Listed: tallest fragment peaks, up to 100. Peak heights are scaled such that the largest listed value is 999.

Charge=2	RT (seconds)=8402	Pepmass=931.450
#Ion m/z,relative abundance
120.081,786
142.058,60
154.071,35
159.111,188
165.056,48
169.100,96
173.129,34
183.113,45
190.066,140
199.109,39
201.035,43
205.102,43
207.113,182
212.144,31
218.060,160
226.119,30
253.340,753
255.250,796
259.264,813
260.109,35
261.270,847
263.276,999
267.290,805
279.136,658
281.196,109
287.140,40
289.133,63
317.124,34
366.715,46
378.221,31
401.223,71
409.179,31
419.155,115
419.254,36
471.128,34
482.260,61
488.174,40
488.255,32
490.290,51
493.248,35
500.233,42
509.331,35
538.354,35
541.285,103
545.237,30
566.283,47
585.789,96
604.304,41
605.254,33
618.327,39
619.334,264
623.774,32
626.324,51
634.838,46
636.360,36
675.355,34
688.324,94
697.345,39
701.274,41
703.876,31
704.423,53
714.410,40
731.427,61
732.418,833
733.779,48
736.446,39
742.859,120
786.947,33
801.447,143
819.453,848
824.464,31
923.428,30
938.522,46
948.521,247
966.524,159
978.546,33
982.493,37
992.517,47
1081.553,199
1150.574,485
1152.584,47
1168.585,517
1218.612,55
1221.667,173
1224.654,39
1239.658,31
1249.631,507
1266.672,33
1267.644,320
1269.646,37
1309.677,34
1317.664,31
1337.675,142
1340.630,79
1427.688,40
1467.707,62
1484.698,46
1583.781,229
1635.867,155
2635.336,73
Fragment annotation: y2 279.14, b1 419.25, b2 490.29, b3 619.33, b4 732.42, b5 819.45, b6 966.52, b7 1081.55, b8 1168.59, b9 1267.64, b10 1427.69, b11 1484.70, b12 1583.78, b4-H2O 714.41, b5-H2O 801.45, b6-H2O 948.52, b8-H2O 1150.57, b9-H2O 1249.63, a4 704.42, a6 938.52, a9 1239.66, C(cam)G-CO internal 190.07, C(cam)G internal 218.06, imm. F 120.08
Call: (tmtpro)-NAEISFDSVC(cam)GVPY
Reliability: 99%
Modified residues: a TMTpro tag on the N-terminus and carbamidomethylation on C10
Chemical formula: C76[13C]7H125N17[15N]2O27S
Calculated monoisotopic mass: 1860.8889 Da
Backbone bonds with an ion: 12 of 13
Peptide ends: one end was not made by the enzyme

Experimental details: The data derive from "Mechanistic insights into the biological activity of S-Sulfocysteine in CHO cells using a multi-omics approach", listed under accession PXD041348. In terms of species, the sample is from Cricetulus griseus. Sample details: run type: fraction series; strain: CHO-K1 GS; material: cells; extract: tryptic peptides, high pH reversed-phase fraction; fraction: fraction 2. Protein digestion was performed with trypsin. Source instrument: timsTOF Pro.